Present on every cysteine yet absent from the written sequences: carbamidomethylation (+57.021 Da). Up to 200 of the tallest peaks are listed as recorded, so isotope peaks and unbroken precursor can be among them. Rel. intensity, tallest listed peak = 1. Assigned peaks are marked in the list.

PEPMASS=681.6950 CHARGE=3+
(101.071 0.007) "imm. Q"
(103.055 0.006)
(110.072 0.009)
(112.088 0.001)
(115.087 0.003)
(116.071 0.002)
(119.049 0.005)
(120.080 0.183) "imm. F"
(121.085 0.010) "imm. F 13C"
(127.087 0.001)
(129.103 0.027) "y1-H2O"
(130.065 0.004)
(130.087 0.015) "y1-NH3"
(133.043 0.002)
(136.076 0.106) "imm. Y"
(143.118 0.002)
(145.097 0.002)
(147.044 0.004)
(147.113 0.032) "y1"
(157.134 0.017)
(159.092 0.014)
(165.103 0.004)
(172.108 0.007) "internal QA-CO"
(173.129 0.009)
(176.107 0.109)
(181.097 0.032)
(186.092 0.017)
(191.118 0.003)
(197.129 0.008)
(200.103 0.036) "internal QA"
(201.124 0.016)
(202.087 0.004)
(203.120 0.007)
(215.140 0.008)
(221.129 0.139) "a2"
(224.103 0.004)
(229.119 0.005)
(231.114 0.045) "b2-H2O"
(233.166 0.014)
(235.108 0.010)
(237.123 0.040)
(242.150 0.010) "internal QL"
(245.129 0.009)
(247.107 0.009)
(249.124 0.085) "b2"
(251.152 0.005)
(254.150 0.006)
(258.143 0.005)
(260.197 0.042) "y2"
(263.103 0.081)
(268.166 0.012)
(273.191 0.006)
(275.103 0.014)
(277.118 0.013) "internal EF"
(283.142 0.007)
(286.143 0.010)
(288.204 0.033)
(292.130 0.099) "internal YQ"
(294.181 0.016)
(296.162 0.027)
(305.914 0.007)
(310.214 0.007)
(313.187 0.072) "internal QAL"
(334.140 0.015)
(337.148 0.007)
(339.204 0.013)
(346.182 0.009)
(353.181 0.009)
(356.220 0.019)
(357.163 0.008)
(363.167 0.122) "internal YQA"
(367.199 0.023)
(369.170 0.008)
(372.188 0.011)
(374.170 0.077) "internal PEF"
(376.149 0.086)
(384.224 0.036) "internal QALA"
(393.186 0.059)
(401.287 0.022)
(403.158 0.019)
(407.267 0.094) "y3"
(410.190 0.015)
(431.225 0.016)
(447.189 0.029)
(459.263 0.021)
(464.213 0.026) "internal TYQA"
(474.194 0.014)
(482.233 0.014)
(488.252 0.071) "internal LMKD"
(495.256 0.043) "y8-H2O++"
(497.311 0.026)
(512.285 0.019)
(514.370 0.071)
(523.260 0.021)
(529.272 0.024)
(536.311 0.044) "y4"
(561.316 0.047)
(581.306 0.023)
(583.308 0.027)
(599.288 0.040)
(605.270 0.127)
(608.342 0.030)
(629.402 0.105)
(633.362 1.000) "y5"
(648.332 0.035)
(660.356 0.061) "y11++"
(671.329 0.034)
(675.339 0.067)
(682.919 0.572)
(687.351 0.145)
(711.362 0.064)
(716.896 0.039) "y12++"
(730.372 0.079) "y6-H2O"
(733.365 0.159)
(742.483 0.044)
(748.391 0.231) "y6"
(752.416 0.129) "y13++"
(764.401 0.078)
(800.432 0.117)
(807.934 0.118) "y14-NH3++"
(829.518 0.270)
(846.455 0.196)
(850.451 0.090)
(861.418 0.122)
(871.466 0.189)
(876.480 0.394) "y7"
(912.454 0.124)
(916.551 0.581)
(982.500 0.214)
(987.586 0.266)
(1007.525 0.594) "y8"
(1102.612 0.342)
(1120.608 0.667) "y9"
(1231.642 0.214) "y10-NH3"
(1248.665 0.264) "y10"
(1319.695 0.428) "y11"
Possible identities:
- FTYQALAQLMKDPEFLK (confidence 0.99)
Modifications: none
Monoisotopic mass: 2042.0547 Da
Mass error: +4.1 ppm
Explained intensity: 52%
Source protein: Putative transmembrane protein (BN1205_043360, B9Q006)
Organism: Toxoplasma gondii
Measured neutral mass: 2042.063 Da

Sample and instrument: Organisms in this study: Homo sapiens and Toxoplasma gondii RH. The study tests whether the transcription factors AP2XII-1 and AP2XI-2 repress merozoite genes in Toxoplasma tachyzoites. Human fibroblasts were infected with an RH strain in which both factors carry auxin-inducible degrons. The cells were treated with indole-3-acetic acid for 24, 32 or 48 h or mock-treated, and whole-proteome changes were measured in three biological replicates per condition. The sample: strain: RH AP2XII-1 mAID / AP2XI-2 mAID; material: infected human foreskin fibroblast cells; genotype: AP2XII-1 and AP2XI-2 conditional double knockdown (auxin-inducible degron); treatment: indole-3-acetic acid (AP2 depletion); time: 48 h; medium: DMEM with 10% fetal bovine serum. Cleavage enzyme: trypsin. For these measurements the instrument was Q Exactive HF.